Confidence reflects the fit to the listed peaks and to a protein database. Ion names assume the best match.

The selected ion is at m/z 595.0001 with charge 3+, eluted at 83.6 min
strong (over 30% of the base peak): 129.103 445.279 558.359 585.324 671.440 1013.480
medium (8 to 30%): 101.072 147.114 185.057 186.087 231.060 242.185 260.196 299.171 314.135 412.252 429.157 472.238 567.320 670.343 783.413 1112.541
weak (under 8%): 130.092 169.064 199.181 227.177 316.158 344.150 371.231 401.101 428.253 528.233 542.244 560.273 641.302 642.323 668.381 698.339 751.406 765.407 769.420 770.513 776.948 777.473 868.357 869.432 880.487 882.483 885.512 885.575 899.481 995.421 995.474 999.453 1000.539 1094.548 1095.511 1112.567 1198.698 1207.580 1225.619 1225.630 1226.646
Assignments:
| m/z | ion |
|---|---|
| 101.072 | immonium Q |
| 129.103 | y(1)-H2O |
| 147.114 | y(1) |
| 186.087 | internal GQ |
| 199.181 | internal LL-CO |
| 227.177 | internal LL |
| 231.060 | b(2) |
| 242.185 | y(2)-H2O |
| 260.196 | y(2) |
| 299.171 | internal LGQ |
| 314.135 | internal PTD |
| 344.150 | b(3) |
| 371.231 | y(3)-NH3 |
| 412.252 | internal LLGQ |
| 428.253 | y(4)-NH3 |
| 445.279 | y(4) |
| 472.238 | b(4) |
| 528.233 | internal PTDDV |
| 558.359 | y(5) |
| 567.320 | b(5)-H2O |
| 585.324 | b(5) |
| 671.440 | y(6) |
| 765.407 | b(7)-H2O |
| 770.513 | y(7) |
| 783.413 | b(7) |
| 995.474 | b(9)-H2O |
| 1013.480 | b(9) |
| 1094.548 | b(10)-H2O |
| 1095.511 | b(10)-NH3 |
| 1112.541 | b(10) |
| 1225.630 | b(11) |
Top hit: DDLKLPTDDVLLGQIK, almost certain, 99%
Formula: C79H135N19O27
Precursor error: +0.6 ppm
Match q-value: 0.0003
Precursor neutral mass: 1781.978 Da

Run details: The digesting enzyme was trypsin. Instrument used: TripleTOF 5600.